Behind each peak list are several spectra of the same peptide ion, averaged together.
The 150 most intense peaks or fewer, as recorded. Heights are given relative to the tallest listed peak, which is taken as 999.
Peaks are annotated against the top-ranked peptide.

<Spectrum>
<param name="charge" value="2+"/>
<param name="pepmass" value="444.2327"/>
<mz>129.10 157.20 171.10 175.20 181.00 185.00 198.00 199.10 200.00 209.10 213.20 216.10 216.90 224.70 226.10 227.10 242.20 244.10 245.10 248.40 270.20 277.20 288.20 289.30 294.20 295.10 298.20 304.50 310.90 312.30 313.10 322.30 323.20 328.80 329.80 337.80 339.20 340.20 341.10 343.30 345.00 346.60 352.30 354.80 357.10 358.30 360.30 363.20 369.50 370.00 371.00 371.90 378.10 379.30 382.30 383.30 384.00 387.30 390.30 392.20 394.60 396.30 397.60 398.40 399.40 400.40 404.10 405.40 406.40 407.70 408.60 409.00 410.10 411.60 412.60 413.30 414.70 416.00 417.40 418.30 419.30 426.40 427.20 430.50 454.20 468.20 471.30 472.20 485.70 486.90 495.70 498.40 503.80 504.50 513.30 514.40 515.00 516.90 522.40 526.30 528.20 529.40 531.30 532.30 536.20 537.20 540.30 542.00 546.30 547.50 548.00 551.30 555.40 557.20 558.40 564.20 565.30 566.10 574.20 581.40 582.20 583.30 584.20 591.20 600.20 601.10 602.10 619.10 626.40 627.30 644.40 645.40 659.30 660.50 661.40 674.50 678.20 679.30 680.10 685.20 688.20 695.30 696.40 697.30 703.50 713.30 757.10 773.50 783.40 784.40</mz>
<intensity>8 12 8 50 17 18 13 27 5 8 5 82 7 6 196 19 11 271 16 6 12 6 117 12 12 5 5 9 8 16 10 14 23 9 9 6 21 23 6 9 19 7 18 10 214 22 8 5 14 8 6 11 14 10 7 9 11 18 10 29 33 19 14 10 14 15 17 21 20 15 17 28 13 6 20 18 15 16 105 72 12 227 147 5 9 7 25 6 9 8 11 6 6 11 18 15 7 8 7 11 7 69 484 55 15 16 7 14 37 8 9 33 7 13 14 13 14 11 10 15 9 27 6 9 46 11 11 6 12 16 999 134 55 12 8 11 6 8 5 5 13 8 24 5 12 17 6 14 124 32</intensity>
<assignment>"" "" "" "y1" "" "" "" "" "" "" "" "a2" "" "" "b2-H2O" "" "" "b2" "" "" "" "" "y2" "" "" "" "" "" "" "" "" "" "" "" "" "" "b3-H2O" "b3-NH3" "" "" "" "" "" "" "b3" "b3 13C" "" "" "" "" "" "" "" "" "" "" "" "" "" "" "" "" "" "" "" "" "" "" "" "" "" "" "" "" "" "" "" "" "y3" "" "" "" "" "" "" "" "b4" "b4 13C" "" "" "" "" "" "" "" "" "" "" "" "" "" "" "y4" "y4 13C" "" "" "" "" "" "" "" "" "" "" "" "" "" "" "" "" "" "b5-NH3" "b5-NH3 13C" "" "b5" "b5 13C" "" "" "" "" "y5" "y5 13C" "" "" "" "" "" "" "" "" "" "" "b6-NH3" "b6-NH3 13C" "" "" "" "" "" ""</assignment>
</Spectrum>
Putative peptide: NELNELR
Posterior probability: 99%
Modifications: none
Monoisotopic mass: 886.4508 Da
Matched intensity: 57%
Protein: Uncharacterized protein C458.02c (SPAC458.02c, Q9P3W6)
Location: 162-168
Residues whose order the peaks leave open: N1-E2

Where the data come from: The sample was obtained from Schizosaccharomyces pombe. Fragmentation was done with CID. Fragment tolerance: 0.5 m/z.